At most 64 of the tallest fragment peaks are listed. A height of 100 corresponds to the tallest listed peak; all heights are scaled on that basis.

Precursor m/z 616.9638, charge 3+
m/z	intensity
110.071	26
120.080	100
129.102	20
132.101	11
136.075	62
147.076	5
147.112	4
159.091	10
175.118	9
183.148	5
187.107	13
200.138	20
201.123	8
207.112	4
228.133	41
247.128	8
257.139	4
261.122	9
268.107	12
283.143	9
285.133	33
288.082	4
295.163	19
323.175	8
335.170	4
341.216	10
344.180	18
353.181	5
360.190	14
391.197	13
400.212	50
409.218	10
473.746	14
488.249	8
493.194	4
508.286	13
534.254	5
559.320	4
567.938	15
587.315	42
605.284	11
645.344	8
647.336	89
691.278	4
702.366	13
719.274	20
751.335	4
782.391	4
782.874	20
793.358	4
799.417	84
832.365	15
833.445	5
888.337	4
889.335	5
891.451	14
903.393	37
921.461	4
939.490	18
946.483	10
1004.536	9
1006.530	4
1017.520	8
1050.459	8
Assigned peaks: y1 +R = 175.118, y3 +FS = 409.218, y4 +V = 508.286, y5 +H = 645.344, y5 2+ = 323.175, y6 +G = 702.366, y7 +P = 799.417, y7 2+ = 400.212, y8 +F = 946.483, y8 2+ = 473.746, y9 +A = 1017.520, y14 2+ = 782.874, y15 3+ +H = 567.938, b2 +FH = 285.133, b6 = 719.274, b7 +L = 832.365, b8 +A = 903.393, b9 +F = 1050.459, y7-NH3 = 782.391, a2 = 257.139, a6 = 691.278, internal DDG = 288.082, Imm-H = 110.071, Imm-F = 120.080
Peptide candidates:
- FHDDGFLAFPGHVFSR | 99%
Theoretical neutral mass: 1847.8744 Da
Matched intensity: 48%
Bonds covered: 11 of 15
Taxon: Homo sapiens
Measured neutral mass: 1847.870 Da
Residues the ladder does not order: D3-F6, F14-S15

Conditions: Organism: Homo sapiens. Sample conditions: material: urine. Fragmentation used: HCD.